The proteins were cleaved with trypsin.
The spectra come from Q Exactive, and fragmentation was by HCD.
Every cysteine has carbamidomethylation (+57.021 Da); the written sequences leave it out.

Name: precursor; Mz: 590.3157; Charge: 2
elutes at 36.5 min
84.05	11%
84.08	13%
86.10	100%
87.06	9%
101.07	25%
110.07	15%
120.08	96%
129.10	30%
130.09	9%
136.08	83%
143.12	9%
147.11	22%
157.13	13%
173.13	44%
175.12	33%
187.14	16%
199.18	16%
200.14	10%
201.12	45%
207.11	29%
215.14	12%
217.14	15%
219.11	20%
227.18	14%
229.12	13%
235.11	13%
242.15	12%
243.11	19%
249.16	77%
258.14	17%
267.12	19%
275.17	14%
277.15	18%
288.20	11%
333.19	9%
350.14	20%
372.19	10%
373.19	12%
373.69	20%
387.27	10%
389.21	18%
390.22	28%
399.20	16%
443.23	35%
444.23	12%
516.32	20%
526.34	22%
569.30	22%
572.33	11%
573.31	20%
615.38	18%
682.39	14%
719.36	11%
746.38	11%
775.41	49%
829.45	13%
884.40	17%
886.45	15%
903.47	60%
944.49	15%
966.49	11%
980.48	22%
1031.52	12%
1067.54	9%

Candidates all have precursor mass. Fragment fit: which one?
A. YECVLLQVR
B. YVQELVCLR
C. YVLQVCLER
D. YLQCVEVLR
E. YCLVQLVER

YLQCVEVLR, candidate D.

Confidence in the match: high
Peak labels: 175.12 y1, 288.20 y2, 387.27 y3, 516.32 y4, 615.38 y5, 775.41 y6, 903.47 y7, 277.15 b2, 886.45 y7-17, 443.23 y7-18(2+), 249.16 a2, 84.05 Imm-E-18, 86.10 Imm-L/I, 101.07 Imm-Q, 136.08 Imm-Y